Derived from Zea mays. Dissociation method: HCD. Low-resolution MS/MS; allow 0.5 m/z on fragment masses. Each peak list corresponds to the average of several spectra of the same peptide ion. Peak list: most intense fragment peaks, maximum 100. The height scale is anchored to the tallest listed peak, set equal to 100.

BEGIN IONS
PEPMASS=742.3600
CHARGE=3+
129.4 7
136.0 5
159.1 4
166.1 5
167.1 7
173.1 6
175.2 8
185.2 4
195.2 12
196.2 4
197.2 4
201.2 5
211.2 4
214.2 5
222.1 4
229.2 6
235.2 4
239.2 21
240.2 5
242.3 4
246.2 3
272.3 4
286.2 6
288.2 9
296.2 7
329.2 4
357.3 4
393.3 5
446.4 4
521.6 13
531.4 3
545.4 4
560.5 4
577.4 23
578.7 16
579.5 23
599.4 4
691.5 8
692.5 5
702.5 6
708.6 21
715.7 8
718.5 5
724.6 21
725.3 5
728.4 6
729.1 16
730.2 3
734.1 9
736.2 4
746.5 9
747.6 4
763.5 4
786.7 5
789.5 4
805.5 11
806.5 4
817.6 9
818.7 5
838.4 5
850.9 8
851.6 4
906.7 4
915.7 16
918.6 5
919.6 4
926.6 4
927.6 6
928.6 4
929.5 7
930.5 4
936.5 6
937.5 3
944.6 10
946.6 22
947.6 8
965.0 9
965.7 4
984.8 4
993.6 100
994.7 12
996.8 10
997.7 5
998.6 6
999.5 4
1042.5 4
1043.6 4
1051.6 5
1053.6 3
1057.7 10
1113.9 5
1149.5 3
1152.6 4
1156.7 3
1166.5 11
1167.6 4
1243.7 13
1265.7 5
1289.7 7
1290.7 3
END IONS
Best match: RIVETFAELDDMNNPSFAR (0.99)
Chemical formula: C96H149N27O32S | Calculated monoisotopic mass: 2224.0583 Da | Matched intensity: 23% | Bonds covered: 13 of 18 | Residues the ladder does not order: R1-T5, P15-S16
Ions assigned:
175.2 → y1
246.2 → y2
393.3 → y3
577.4 → y5
691.5 → y6
805.5 → y7
936.5 → y8
1051.6 → y9
1166.5 → y10
599.4 → b5
746.5 → b6
817.6 → b7
946.6 → b8
1289.7 → b11
521.6 → b9-H2O²⁺
1156.7 → b10-H2O
242.3 → a2
747.6 → b6 13C
806.5 → y7 13C
818.7 → b7 13C
937.5 → y8 13C
947.6 → b8 13C
1167.6 → y10 13C
1290.7 → b11 13C